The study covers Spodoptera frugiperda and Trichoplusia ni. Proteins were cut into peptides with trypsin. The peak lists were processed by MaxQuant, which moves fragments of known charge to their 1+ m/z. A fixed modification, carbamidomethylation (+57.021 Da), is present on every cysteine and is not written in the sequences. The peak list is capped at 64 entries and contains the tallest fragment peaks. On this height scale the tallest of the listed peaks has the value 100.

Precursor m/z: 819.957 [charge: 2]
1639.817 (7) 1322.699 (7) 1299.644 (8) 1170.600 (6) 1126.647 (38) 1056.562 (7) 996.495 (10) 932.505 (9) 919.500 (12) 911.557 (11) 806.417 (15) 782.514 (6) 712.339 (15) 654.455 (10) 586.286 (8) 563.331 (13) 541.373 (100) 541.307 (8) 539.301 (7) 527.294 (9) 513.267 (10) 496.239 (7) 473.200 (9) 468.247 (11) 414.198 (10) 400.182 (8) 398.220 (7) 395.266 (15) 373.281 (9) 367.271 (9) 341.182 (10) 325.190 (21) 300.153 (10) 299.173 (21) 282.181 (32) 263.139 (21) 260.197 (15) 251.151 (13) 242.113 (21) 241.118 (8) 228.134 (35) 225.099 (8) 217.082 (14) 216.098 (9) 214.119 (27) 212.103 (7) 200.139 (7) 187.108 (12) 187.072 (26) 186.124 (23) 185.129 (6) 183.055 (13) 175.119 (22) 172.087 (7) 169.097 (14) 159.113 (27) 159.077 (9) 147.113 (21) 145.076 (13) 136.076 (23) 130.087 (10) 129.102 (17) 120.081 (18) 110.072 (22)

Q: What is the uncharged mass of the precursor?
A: Evaluating 2 × (m/z − 1.00728) gives 1637.899 Da.

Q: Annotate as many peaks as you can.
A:
- 147.113: y1+
- 260.197: y2+
- 373.281: y3+
- 541.373: y5+
- 654.455: y6+
- 782.514: y7+
- 911.557: y8+
- 1126.647: y10+
- 187.072: b2+
- 300.153: b3+
- 414.198: b4+
- 513.267: b5+
- 129.102: y1-H2O+
- 130.087: y1-NH3+
- 496.239: b5-NH3+
- 159.077: a2+
- 282.181: int(IPA)
- 395.266: int(IPAL)
- 468.247: int(EQIP)
- 473.200: int(SQEQ)

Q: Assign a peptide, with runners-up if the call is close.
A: GEINVSQEQIPALLK
How sure: 99%

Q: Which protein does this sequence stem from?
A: Protein bric-a-brac 1 isoform X1 (LOC118282471, A0A9R0ETH8, Spodoptera frugiperda), residues 106 to 120; number of other genes with the same peptide: 2.

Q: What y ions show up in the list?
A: y1, y2, y3, y5, y6, y7, y8 and y10.

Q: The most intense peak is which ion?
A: The ion observed at m/z 541.373 is y5+. It represents the last 5 residues (PALLK), charge 1+.

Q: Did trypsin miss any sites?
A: Zero missed sites.